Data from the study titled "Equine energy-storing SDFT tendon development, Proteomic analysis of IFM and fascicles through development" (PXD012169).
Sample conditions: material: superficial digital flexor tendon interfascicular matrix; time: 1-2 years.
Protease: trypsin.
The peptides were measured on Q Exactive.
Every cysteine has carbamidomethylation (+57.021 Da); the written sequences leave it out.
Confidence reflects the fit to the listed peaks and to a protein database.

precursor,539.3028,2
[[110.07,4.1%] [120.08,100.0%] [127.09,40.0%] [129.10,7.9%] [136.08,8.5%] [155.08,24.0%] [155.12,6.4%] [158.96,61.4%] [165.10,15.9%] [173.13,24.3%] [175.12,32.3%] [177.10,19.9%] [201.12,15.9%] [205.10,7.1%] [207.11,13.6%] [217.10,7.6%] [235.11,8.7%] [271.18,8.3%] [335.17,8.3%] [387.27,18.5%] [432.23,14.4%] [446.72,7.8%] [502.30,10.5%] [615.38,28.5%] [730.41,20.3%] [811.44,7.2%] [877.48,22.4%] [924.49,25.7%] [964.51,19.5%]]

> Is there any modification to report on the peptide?
None to report.

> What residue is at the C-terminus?
Arginine, written R.

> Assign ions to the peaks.
175.12 (y1 +R) | 387.27 (y3 +VI) | 502.30 (y4 +D) | 615.38 (y5 +L) | 730.41 (y6 +D) | 877.48 (y7 +F) | 964.51 (y8 +S) | 201.12 (b2 +LS) | 271.18 (y2-NH3) | 173.13 (a2) | 207.11 (int SF-CO) | 217.10 (int SF-H2O) | 235.11 (int SF) | 120.08 (imm(F))

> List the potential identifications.
LSFDLDVIR
Confidence in the match: very high

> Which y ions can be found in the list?
y1, y3, y4, y5, y6, y7 and y8.

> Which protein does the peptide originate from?
Multimerin-2 (MMRN2, F6SH74), residues 494 to 502.